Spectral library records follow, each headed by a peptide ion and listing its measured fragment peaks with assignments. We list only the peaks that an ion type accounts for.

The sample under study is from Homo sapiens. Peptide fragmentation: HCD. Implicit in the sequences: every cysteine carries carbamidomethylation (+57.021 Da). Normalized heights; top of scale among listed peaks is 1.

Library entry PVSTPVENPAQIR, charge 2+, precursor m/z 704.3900
169.135[0.67] (a2)|175.121[0.08] (y1)|197.130[0.37] (b2)|
266.152[0.09] (b3-H2O)|284.164[0.11] (b3)|367.199[0.11] (b4-H2O)|
385.208[0.05] (b4)|512.290[0.07] (y9++)|584.355[0.12] (y5)|
698.411[0.08] (y6)|827.439[0.10] (y7)|1023.562[1.00] (y9)|
1211.647[0.52] (y11)
Probability: 0.99

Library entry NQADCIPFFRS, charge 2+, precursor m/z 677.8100
226.082[0.19] (b2-NH3)|243.109[0.30] (b2)|245.128[0.02] (int PF)|
248.069[0.03] (int DC-CO)|262.151[0.06] (y2)|276.064[0.09] (int DC)|
297.119[0.03] (b3-NH3)|314.145[0.09] (b3)|347.101[0.05] (int ADC)|
409.220[0.05] (y3)|412.146[0.02] (b4-NH3)|429.173[0.06] (b4)|
556.288[0.03] (y4)|611.787[0.02] (y10-H2O++)|636.313[0.08] (y5-NH3)|
653.340[1.00] (y5)|766.428[0.10] (y6)|926.455[0.29] (y7)|
1041.480[0.45] (y8)|1112.518[0.73] (y9)
Probability: 0.99

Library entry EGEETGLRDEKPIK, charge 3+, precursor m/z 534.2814
129.103[0.31] (y1-H2O)|130.087[0.18] (y1-NH3)|147.114[0.29] (y1)|
159.078[0.09] (a2)|169.062[0.47] (b2-H2O)|183.151[0.19] (int PI-CO)|
187.073[0.13] (b2)|211.146[0.09] (int PI)|241.084[0.33] (int EE-H2O)|
259.094[0.10] (int EE)|298.106[0.36] (b3-H2O)|298.694[0.18] (y5-H2O++)|
307.699[0.11] (y5++)|339.242[0.07] (y3-H2O)|357.252[0.40] (y3)|
427.149[0.06] (b4-H2O)|443.265[0.10] (y7++)|485.350[0.10] (y4)|
499.807[0.09] (y8++)|519.313[0.15] (y9-H2O++)|569.837[0.15] (y10-H2O++)|
578.843[1.00] (y10++)|614.392[0.09] (y5)|634.359[0.40] (y11-H2O++)|
643.364[0.59] (y11++)|698.881[0.10] (y12-H2O++)|707.886[0.17] (y12++)|
736.396[0.17] (y13++)|969.435[0.08] (b9-H2O)
Probability: 0.99

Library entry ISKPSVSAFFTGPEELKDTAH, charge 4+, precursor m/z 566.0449
110.072[0.28] (Imm-H)|120.082[1.00] (Imm-F)|127.087[0.04] (int GP-CO)|
155.083[0.04] (int GP)|156.078[0.73] (y1)|167.082[0.06] (int PS-H2O)|
185.093[0.05] (int PS)|199.109[0.07] (int PE-CO)|201.125[0.05] (b2)|
216.135[0.09] (int SK)|221.130[0.07] (int FT-CO)|227.104[0.10] (int PE)|
249.124[0.05] (int FT)|266.150[0.11] (int PSV-H2O)|267.151[0.18] (int FF-CO)|
284.125[0.05] (int GPE)|284.161[0.06] (int PSV)|288.136[0.05] (int SAF-H2O)|
295.146[0.06] (int FF)|306.146[0.05] (int SAF)|328.163[0.14] (y3)|
356.147[0.12] (int PEE)|371.193[0.04] (int PSVS)|442.233[0.07] (int PSVSA)|
443.189[0.13] (y4)|520.259[0.26] (y9++)|548.770[0.32] (y10++)|
571.285[0.21] (y5)|589.302[0.04] (int PSVSAF)|590.291[0.05] (y11-H2O++)|
599.294[0.30] (y11++)|663.824[0.05] (y12-H2O++)|664.317[0.04] (y12-NH3++)|
672.828[0.13] (y12++)|684.372[0.18] (y6)|699.403[0.04] (b7)|
752.440[0.06] (b8-H2O)|770.448[0.15] (b8)|795.404[0.06] (y7-H2O)|
813.414[0.11] (y7)|917.515[0.06] (b9)|924.449[0.05] (y8-H2O)|
1039.513[0.07] (y9)|1096.531[0.08] (y10)
Probability: 0.99